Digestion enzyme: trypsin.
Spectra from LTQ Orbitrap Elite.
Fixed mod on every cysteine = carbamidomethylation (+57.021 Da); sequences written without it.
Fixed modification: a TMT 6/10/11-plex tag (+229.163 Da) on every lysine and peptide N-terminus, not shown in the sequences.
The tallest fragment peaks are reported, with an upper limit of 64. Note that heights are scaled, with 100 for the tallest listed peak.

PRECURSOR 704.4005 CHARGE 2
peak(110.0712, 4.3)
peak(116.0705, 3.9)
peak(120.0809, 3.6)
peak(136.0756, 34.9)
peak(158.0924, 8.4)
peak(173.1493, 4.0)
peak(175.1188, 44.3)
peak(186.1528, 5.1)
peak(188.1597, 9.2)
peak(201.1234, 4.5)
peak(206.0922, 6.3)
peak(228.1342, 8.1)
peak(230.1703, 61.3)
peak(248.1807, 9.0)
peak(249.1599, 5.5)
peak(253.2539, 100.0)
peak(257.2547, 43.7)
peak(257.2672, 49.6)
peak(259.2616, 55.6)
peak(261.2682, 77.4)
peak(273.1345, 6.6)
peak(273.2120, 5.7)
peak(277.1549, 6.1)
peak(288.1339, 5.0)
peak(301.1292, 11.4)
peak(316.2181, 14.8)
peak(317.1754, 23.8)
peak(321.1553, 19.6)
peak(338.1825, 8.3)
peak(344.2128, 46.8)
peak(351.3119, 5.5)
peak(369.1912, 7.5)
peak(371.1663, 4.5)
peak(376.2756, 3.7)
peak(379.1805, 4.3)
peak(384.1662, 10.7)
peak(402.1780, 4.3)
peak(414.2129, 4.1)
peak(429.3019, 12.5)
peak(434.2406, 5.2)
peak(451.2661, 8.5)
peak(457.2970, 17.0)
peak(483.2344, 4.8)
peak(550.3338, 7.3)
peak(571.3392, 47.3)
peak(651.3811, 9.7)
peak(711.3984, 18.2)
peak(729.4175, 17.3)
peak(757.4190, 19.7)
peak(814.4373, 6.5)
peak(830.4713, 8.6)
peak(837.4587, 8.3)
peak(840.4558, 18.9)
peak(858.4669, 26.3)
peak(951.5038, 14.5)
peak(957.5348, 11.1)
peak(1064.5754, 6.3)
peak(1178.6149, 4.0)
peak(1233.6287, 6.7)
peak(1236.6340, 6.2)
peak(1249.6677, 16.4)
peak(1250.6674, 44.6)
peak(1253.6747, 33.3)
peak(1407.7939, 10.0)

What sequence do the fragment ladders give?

The precursor has m/z 704.4005 and charge 2+, which gives a neutral mass of 1406.786 Da.

The y ions, taken from the C-terminus, build up from water plus a proton (19.018):
y1 175.1188: +156.1010 = R
y2 338.1825: +163.0637 = Y
y3 451.2661: +113.0836 = L/I
y4 550.3338: +99.0677 = V
y5 651.3811: +101.0473 = T
y6 837.4587: +186.0776 = W
y7 951.5038: +114.0451 = N
Beyond the last y ion, up to the whole peptide (MH+): 456.29 = a gap that may be A + R, or L/I + N, or Q + V, after taking off the terminal +229.16 (this step gives no order)

We read the b series from the N-terminus, starting from a proton (1.007):
b1 344.2128: +343.2055 = N with the terminal +229.16
b2 457.2970: +113.0842 = L/I
b3 571.3392: +114.0422 = N
b4 757.4190: +186.0798 = W
b5 858.4669: +101.0479 = T
b6 957.5348: +99.0679 = V
Remaining mass between the last b ion and MH+ - H2O: 432.25 = an open gap

Matched peptide: NINWTVLYR. Calculated mass: 1406.787 Da. The steps do not tell L from I, so the letters chosen there are not shown by the ladders.

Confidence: near certain, 99%
Fragment assignments: [(175.1188, "y1"), (338.1825, "y2"), (451.2661, "y3"), (550.3338, "y4"), (651.3811, "y5"), (837.4587, "y6"), (951.5038, "y7"), (344.2128, "b1"), (457.2970, "b2"), (571.3392, "b3"), (757.4190, "b4"), (858.4669, "b5"), (957.5348, "b6"), (158.0924, "y1-NH3"), (321.1553, "y2-NH3"), (434.2406, "y3-NH3"), (840.4558, "b5-H2O"), (316.2181, "a1"), (429.3019, "a2"), (830.4713, "a5"), (1407.7939, "precursor"), (384.1662, "int(NWT-H2O)"), (402.1780, "int(NWT)"), (414.2129, "int(INW)"), (136.0756, "immonium Y"), (230.1703, "tag ion")]